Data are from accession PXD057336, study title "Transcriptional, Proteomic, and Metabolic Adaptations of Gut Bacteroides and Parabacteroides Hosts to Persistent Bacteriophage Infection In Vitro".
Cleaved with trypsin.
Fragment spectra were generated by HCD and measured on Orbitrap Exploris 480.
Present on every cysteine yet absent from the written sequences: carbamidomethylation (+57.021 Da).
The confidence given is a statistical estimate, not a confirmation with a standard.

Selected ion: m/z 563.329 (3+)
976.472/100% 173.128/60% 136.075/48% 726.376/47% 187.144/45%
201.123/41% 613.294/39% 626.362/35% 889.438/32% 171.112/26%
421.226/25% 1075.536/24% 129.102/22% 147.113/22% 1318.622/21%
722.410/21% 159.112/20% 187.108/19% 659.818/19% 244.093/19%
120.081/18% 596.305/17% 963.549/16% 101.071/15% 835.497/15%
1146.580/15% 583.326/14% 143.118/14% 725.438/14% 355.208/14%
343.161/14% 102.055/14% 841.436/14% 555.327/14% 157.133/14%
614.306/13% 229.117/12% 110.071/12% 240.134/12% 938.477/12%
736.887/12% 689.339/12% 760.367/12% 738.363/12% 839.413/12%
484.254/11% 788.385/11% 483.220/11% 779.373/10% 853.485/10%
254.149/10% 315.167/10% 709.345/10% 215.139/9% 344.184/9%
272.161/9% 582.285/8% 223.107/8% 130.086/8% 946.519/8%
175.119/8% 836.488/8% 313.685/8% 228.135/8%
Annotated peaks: y1 147.113, y6 722.410, y7 835.497, y8 963.549, b6 555.327, b7 626.362, b7^2 313.685, b8 725.438, b9 853.485, y1-H2O 129.102, y1-NH3 130.086, y8-NH3 946.519, b3-NH3 240.134, b3-H2O^2 120.081, Imm-Q 101.071, Imm-E 102.055, Imm-Y 136.075
Candidate peptides:
- KGAALNAVQIAEYLVK [90%]
Formula: C77H130N20O22 | Calculated mass: 1686.9669 Da | Explained intensity: 25% | Protein's organism: Bacteroides intestinalis | Observed mass: 1686.965 Da
Probable second peptide in the scan: IGTVGDAVSYIEEHAK (3+, m/z 563.62): b2 171.112, b3 272.161, y3 355.208, y4 484.254, y5 613.294, y6 726.376, y7 889.438, y8 976.472, y9 1075.536, y10 1146.580, y12 1318.622